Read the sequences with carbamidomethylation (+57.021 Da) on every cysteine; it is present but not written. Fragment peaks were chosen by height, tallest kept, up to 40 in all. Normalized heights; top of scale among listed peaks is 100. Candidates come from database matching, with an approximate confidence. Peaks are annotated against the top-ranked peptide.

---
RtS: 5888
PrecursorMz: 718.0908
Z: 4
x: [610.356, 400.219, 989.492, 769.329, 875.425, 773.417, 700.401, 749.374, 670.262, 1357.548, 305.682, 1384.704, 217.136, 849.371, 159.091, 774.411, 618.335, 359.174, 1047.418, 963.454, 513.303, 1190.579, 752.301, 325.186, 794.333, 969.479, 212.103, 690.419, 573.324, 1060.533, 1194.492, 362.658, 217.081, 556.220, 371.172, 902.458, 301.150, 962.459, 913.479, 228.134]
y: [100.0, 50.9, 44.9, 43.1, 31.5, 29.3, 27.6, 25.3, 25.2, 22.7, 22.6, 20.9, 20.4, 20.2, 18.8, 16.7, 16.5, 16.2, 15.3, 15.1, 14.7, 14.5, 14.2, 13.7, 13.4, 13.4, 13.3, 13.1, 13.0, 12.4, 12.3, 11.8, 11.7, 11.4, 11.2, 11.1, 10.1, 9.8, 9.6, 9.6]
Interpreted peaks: [(212.103, "int. PN"), (217.081, "int. SE"), (228.134, "int. NL"), (301.150, "y3"), (305.682, "y6^2"), (325.186, "int. PNL"), (400.219, "y4"), (513.303, "y5"), (556.220, "b5"), (610.356, "y6"), (670.262, "b6"), (752.301, "b7-17"), (769.329, "b7"), (773.417, "y7"), (902.458, "y8"), (969.479, "y17^2"), (989.492, "y9"), (1047.418, "b9"), (1060.533, "y10"), (1194.492, "b10"), (1357.548, "b11"), (1384.704, "y13")]
Putative peptide: GTHMENVYDFYKPNLASEYPIVD[Dehydrated]GK - 85%; else another sequence or form - 15%
Modified residues: dehydration on D23
Elemental formula: C131H189N31O40S
Precursor mass error: -3.1 ppm
Explained intensity: 63%
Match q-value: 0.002
Precursor neutral mass: 2868.334 Da
Order not shown by the fragments: G1-E5, P13-L15, D23-K25

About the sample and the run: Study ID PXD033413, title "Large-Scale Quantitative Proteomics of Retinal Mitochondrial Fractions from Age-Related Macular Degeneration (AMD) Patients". In terms of species, the sample is from Homo sapiens. Label-free quantitative proteomics of organelle (mitochondria)-enriched fractions of retinal pigment epithelium from human donor eyes, comparing donors without AMD (Minnesota Grading System stage 1) with donors with early AMD (stage 2). The aim is to find dysregulation of the RPE mitochondrial proteome during the transition from healthy aging to early AMD. Conditions of this sample: material: retinal pigment epithelium, organelle-enriched fraction; clinical group: early AMD (Minnesota Grading System stage 2). For digestion, trypsin was used. The mass spectrometer used for acquisition was Orbitrap Fusion Lumos.